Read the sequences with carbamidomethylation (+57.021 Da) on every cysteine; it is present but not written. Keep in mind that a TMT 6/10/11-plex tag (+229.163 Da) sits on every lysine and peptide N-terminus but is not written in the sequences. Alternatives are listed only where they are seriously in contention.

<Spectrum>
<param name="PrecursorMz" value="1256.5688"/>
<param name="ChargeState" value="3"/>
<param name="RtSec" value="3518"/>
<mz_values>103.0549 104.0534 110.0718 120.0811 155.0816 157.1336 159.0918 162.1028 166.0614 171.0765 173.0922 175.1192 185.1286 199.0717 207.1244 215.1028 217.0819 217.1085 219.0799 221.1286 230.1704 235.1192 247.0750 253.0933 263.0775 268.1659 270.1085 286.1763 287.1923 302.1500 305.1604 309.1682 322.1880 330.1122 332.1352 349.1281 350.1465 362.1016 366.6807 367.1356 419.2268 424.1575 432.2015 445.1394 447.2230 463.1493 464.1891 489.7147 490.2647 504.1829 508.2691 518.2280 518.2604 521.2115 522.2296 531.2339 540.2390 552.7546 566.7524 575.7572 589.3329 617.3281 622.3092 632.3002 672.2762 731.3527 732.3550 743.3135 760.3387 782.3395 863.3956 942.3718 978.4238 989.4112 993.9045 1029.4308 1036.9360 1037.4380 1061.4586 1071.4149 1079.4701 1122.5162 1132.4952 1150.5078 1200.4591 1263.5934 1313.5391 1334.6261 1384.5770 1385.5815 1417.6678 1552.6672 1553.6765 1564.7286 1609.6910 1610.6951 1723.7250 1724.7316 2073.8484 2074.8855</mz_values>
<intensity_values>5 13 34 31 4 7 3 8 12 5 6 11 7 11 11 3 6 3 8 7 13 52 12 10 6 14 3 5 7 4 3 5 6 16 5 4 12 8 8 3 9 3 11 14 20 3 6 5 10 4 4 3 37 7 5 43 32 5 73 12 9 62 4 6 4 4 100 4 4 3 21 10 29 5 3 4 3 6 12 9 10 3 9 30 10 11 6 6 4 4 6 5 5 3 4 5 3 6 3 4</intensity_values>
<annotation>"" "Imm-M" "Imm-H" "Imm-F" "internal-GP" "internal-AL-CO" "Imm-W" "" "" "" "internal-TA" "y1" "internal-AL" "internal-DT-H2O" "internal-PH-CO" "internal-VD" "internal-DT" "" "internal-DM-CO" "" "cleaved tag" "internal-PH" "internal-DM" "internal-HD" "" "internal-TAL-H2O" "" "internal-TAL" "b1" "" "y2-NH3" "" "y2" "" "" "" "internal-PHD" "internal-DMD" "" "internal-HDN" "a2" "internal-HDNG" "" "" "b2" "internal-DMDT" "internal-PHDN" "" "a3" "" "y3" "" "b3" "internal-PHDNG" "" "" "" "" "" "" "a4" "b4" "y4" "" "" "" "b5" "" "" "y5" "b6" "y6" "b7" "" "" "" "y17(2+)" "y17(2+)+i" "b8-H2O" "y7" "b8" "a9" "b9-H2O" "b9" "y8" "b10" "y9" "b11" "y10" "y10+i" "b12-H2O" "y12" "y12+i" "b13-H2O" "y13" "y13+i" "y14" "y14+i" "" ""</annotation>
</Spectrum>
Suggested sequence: GCAVDMDTALATFIPHDNGPAAIEECCNWFR, 99%
PTMs: only the fixed ones
Formula: C159[13C]4H244N43[15N]O51S4
Calculated mass: 3766.6839 Da
Precursor error: +0.2 ppm
Bonds covered: 25 of 30
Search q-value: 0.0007
From protein: Glycogen debranching enzyme (Agl, F8VPN4)
Protein positions: 345-375
Observed mass: 3766.685 Da
Residues whose order the peaks leave open: T12-I14, P15-D17, P20-A21

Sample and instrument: The sample was taken from Mus musculus. Experimental condition: strain: C57BL/6 background; material: tibialis anterior muscle; health: mixed: healthy and Duchenne muscular dystrophy models; time: 80 weeks of age; multiplexed genotypes: wild type, mdx, mdx52 (3 mice each); fraction: IEF fraction 20. The digest was prepared with trypsin. The measurements used Q Exactive as the mass spectrometer and HCD for fragmentation.